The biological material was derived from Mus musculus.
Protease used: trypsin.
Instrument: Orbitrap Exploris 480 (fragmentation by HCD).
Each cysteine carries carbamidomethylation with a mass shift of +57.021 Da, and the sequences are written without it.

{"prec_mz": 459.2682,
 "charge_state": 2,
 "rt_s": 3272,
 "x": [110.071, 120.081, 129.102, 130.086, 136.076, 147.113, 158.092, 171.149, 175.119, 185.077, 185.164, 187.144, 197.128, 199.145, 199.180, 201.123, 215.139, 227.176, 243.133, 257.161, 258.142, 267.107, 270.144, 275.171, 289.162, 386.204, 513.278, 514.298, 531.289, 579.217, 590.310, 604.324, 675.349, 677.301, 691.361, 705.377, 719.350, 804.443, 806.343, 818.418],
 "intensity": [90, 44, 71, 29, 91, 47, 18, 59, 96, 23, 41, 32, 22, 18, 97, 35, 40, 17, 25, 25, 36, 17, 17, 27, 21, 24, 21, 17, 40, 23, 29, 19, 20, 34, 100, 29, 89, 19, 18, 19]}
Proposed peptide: IISSIEQK
Confidence in the match: very strong
Alternative assignments: none
Calculated mass: 916.5229 Da
Mass error: -1.2 ppm
Intensity explained: 33%
Bond coverage: 5 of 7
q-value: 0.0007
Protein's organism: Mus musculus
Observed mass: 916.522 Da
Order not fixed by the main ion series: S4-E6
Fragment matches: y1-H2O = 129.102, y1-NH3 = 130.086, y1 = 147.113, a2 = 199.180, b2 = 227.176, y2-H2O = 257.161, y2-NH3 = 258.142, y2 = 275.171, y3-H2O = 386.204, y5 = 604.324, y6 = 691.361, y7 = 804.443